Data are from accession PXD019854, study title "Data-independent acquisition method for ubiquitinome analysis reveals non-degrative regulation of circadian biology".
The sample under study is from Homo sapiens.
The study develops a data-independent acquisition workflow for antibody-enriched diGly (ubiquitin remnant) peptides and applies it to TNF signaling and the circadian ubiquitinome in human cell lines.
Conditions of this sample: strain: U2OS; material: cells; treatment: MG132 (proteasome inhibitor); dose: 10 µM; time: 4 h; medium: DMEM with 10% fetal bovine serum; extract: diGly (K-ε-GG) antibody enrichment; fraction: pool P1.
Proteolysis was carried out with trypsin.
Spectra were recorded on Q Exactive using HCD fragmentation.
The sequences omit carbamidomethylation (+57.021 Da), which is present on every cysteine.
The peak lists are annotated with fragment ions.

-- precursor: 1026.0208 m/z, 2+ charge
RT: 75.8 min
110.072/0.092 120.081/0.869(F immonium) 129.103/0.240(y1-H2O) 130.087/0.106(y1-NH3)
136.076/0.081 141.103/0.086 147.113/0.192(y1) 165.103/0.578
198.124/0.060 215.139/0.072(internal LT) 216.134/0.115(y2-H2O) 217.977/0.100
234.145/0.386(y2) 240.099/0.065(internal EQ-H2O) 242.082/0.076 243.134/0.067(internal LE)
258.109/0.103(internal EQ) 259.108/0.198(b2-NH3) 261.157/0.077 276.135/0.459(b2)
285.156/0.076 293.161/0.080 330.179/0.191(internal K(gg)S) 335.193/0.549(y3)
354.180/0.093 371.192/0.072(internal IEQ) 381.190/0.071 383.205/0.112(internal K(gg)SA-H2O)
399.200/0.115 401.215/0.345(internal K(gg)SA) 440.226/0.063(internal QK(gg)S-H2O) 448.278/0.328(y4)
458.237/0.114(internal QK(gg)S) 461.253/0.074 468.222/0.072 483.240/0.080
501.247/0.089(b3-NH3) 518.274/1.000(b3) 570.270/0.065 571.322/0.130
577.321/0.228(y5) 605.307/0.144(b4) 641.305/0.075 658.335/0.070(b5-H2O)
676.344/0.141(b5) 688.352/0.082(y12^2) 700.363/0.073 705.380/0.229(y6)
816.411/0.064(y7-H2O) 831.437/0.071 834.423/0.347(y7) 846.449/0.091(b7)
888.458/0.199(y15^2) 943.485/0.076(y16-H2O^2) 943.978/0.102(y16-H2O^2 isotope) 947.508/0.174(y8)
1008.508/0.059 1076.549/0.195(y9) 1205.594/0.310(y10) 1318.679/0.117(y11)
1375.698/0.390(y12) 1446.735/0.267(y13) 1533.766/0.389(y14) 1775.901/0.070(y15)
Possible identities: {"FQK(gg)SAGLEEIEQELTSK": 0.99}
Modifications: a diglycine remnant of ubiquitin on K3
Calculated mass: 2050.0219 Da
Precursor mass error: +2.5 ppm
Intensity explained: 80%
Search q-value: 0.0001
Protein match: BCAS3 microtubule associated cell migration factor (BCAS3, Q9H6U6)
Position in protein: 458-474
Residues the ladder does not order: F1-Q2